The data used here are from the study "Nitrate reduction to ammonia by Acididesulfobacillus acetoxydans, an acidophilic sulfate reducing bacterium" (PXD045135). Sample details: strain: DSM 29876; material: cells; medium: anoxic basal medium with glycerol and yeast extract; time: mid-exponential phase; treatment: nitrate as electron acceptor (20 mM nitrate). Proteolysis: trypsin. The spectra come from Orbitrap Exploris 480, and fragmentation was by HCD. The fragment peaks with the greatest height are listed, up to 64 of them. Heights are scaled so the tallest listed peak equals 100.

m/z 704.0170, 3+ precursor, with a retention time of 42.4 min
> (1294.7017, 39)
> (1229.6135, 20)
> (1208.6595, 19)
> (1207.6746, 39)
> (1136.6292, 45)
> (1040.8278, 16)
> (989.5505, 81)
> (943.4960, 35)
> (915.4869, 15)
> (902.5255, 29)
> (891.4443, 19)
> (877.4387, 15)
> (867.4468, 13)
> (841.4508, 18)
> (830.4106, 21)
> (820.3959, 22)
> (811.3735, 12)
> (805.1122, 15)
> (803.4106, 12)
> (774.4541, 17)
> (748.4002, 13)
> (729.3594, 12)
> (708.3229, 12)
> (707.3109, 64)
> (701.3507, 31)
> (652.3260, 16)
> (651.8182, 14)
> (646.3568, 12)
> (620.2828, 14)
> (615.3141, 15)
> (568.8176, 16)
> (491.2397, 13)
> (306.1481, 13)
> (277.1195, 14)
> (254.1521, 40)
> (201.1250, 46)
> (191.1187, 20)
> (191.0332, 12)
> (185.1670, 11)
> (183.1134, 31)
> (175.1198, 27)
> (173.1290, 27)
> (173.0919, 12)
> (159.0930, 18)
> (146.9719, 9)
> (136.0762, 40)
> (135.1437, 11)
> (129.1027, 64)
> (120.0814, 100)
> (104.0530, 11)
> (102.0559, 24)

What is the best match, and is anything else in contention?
{"SRQELDTLFEALSENMAR": "very high, 99%"}

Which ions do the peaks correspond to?
175.1198 y1
491.2397 y4
620.2828 y5
707.3109 y6
820.3959 y7
891.4443 y8
729.3594 b6
830.4106 b7
943.4960 b8
102.0559 immonium E
104.0530 immonium M
120.0814 immonium F
Likely co-fragmented peptide: ISAFSDLETLLAK, 2+, precursor 704.40. Ions: b2 201.1250, y8 902.5255, y9 989.5505, y10 1136.6292, y12 1294.7017